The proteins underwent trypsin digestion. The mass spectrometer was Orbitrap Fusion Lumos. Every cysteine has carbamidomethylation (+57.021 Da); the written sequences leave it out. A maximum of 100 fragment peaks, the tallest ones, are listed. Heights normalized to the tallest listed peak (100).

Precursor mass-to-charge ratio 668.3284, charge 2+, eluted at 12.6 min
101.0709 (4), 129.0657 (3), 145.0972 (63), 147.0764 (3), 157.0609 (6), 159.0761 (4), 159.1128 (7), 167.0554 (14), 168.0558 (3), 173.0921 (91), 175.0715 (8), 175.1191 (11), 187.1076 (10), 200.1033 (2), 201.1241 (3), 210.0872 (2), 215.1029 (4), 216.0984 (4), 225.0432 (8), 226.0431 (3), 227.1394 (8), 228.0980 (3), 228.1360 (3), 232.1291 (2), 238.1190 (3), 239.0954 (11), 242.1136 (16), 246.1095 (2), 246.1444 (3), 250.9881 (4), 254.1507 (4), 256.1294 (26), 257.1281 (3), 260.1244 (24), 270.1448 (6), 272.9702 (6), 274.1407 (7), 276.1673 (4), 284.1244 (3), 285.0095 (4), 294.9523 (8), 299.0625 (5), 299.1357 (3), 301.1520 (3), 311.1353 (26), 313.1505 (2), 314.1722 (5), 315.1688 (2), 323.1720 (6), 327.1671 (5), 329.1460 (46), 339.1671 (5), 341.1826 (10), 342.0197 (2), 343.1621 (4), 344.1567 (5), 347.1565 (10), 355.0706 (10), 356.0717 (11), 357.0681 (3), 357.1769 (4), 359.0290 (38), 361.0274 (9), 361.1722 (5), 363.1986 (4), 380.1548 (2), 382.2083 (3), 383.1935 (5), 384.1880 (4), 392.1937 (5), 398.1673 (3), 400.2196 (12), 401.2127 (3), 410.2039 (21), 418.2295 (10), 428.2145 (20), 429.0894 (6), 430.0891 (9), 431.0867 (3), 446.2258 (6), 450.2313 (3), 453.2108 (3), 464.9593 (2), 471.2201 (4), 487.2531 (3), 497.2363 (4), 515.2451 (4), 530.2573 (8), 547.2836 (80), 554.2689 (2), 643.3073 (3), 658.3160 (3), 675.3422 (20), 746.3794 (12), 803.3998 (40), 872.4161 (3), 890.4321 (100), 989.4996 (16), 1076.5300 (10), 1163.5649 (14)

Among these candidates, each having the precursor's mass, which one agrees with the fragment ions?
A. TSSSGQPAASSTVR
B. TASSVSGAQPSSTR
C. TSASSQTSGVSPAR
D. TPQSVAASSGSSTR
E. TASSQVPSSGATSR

Option B, TASSVSGAQPSSTR. b and y ions with a match: 2 for A, 16 for B, 5 for C, 5 for D and 8 for E.

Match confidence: secure
Fragment annotation:
  101.0709 imm. Q
  129.0657 internal GA
  145.0972 a(2)+
  147.0764 internal SS-CO
  157.0609 internal SS-H2O
  159.0761 internal AS
  159.1128 internal SV-CO
  173.0921 b(2)+
  175.0715 internal SS
  175.1191 y(1)+
  187.1076 internal SV
  200.1033 internal AQ
  216.0984 internal SGA
  228.0980 internal ASS-H2O
  232.1291 a(3)+
  242.1136 b(3)-H2O+
  246.1095 internal ASS
  256.1294 internal SSV-H2O
  260.1244 b(3)+
  274.1407 internal SSV
  276.1673 y(2)+
  313.1505 internal QPS
  315.1688 internal VSGA
  329.1460 b(4)-H2O+
  344.1567 internal SGAQ
  347.1565 b(4)+
  361.1722 internal SSVS
  363.1986 y(3)+
  384.1880 internal AQPS
  418.2295 a(5)+
  428.2145 b(5)-H2O+
  446.2258 b(5)+
  450.2313 y(4)+
  515.2451 b(6)-H2O+
  530.2573 y(5)-NH3+
  547.2836 y(5)+
  643.3073 b(8)-H2O+
  658.3160 y(6)-NH3+
  675.3422 y(6)+
  746.3794 y(7)+
  803.3998 y(8)+
  872.4161 y(9)-H2O+
  890.4321 y(9)+
  989.4996 y(10)+
  1076.5300 y(11)+
  1163.5649 y(12)+